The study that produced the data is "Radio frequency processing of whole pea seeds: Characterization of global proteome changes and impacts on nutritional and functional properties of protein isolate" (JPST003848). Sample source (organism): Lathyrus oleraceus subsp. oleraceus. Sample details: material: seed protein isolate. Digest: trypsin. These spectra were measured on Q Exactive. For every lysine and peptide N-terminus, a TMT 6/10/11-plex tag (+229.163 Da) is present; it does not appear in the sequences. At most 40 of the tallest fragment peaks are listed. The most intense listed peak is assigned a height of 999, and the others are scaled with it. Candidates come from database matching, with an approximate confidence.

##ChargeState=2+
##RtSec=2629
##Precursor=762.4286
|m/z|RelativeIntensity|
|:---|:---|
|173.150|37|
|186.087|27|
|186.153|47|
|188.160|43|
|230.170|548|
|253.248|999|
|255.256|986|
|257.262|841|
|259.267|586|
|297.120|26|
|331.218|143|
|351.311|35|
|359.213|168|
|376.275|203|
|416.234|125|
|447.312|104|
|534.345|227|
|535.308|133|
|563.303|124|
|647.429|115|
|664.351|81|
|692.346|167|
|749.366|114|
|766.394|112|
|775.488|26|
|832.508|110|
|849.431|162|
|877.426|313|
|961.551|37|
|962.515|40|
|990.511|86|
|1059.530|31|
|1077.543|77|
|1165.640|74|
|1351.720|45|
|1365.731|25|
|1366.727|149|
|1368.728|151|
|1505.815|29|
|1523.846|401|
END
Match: EGFEGQISAK
ID confidence: secure, 99%
Calculated monoisotopic mass: 1522.8397 Da
Mass error: +1.9 ppm
Matched intensity: 47%
Backbone bonds with an ion: 9 of 9
Protein match: Proteasome subunit alpha type (KIW84_010262, A0A9D4YJD4)
Species: Pisum sativum
Precursor neutral mass: 1522.843 Da
Labelled peaks: cleaved tag at 230.170; a1+ at 331.218; b1+ at 359.213; y1+ at 376.275; b2+ at 416.234; y2+ at 447.312; y3+ at 534.345; a3+ at 535.308; b3+ at 563.303; y4+ at 647.429; a4+ at 664.351; b4+ at 692.346; b5+ at 749.366; y5+ at 775.488; y6+ at 832.508; a6+ at 849.431; b6+ at 877.426; y7+ at 961.551; a7+ at 962.515; b7+ at 990.511; b8-H2O+ at 1059.530; b8+ at 1077.543; y9+ at 1165.640; prec+ at 1523.846